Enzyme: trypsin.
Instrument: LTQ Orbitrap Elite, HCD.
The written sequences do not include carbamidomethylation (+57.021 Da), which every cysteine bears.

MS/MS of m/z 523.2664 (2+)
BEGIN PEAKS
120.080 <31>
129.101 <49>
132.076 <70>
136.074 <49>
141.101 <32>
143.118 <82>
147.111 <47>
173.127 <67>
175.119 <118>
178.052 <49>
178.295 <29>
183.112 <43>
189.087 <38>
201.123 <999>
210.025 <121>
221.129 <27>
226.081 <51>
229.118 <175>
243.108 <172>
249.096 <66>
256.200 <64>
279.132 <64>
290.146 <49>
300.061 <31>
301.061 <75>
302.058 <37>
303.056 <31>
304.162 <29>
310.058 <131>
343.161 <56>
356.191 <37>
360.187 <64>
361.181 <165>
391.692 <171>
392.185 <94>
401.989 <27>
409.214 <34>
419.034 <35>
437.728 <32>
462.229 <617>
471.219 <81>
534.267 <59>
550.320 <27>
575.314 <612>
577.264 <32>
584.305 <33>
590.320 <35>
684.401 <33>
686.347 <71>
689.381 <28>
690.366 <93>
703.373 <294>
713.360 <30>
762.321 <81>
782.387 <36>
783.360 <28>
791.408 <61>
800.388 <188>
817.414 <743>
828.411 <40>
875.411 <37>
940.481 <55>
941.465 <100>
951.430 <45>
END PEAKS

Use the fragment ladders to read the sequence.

For the precursor at m/z 523.2664 in charge state 2+, the neutral mass is 1044.518 Da.

For the y series, read from the C-terminus and start from water plus a proton (19.018):
y1 175.119: +156.101 = R
y2 290.146: +115.027 = D
y3 361.181: +71.035 = A
y4 462.229: +101.048 = T
y5 575.314: +113.085 = L/I
y6 703.373: +128.059 = Q
y7 817.414: +114.041 = N
MH+ exceeds the last y ion by 228.11, corresponding to possibly D + L/I, or E + V, or M + P (order not shown)

The b ladder begins at 1.007 (a proton) and is read from the N-terminus:
b2 229.118: +228.111 = possibly D + L/I, or E + V, or M + P (order not shown)
b3 343.161: +114.043 = N
b4 471.219: +128.058 = Q
b5 584.305: +113.086 = L/I

Reading, N- to C-terminus: {228.111}NQLTADR (unresolved stretches are given as masses). I and L are not distinguished.

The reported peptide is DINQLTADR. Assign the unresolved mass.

228.111 Da is DI, whose residues add up to 228.111.
Calculated mass 1044.520 Da; observed 1044.518 Da.

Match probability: 99%
Peak annotations:
  201.123 a2
  817.414 y7
  462.229 y4
  575.314 y5
  703.373 y6
  800.388 y7-17
  229.118 b2
  243.108 internal NQ
  361.181 y3
  175.119 y1
  471.219 b4
  686.347 y6-17
  343.161 b3
  290.146 y2
  356.191 internal INQ
  409.214 y7^2+
  584.305 b5